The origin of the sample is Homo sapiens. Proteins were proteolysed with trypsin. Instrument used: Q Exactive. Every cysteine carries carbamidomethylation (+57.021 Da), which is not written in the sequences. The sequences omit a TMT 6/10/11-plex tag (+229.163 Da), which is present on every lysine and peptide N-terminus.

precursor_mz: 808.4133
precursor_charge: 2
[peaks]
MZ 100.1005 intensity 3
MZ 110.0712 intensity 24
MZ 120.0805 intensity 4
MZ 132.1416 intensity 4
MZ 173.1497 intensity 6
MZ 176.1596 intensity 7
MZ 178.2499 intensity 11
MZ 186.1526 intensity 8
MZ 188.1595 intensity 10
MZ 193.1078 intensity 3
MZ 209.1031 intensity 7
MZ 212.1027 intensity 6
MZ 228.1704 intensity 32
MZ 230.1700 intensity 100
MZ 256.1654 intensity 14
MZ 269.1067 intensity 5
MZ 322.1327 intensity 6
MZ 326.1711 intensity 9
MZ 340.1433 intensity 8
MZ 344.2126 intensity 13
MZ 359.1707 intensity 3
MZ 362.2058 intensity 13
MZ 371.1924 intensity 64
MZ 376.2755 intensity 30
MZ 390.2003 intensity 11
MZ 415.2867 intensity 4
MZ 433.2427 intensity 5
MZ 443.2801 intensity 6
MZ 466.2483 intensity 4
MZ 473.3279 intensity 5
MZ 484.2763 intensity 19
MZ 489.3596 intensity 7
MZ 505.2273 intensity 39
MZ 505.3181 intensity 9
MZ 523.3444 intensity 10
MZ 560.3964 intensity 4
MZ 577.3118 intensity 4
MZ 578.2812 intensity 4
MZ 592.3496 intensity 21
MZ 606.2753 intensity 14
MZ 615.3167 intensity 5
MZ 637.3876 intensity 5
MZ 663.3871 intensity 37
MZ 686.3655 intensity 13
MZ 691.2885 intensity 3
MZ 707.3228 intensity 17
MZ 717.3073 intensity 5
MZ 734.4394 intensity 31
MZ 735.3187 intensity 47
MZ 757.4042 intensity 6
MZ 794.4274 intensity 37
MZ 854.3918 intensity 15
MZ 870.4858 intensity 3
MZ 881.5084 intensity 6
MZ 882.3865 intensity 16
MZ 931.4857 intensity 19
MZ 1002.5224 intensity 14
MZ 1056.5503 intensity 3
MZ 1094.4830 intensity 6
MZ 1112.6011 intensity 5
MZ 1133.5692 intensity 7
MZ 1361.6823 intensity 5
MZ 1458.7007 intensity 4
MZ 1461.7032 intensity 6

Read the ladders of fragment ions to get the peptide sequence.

The neutral mass is 1614.812 Da for the 2+ precursor at m/z 808.4133.

y ladder from the C-terminus, baseline water + proton = 19.018:
y1 376.2755: +357.2577 = K(+229.16)
y2 523.3444: +147.0689 = F
y3 637.3876: +114.0432 = N
y4 734.4394: +97.0518 = P
y5 881.5084: +147.0690 = F
Whole peptide (MH+) minus the last y ion: 734.31 = an unresolved gap

b ladder as read from the N-terminus, with a proton (1.007) as the base:
b1 390.2003: +389.1930 = C(+57.02) with the terminal +229.16
b2 505.2273: +115.0270 = D
b3 606.2753: +101.0480 = T
b4 735.3187: +129.0434 = E
b5 882.3865: +147.0678 = F

The peptide matched here is CDTEFPNFK; its mass is calculated as 1614.812 Da.

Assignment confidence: 99%
Assignments: {"120.0805": "imm F", "230.1700": "cleaved tag", "359.1707": "internal FPN", "362.2058": "a1+", "376.2755": "y1+", "390.2003": "b1+", "505.2273": "b2+", "523.3444": "y2+", "578.2812": "a3+", "606.2753": "b3+", "637.3876": "y3+", "707.3228": "a4+", "717.3073": "b4-H2O+", "734.4394": "y4+", "735.3187": "b4+", "854.3918": "a5+", "881.5084": "y5+", "882.3865": "b5+"}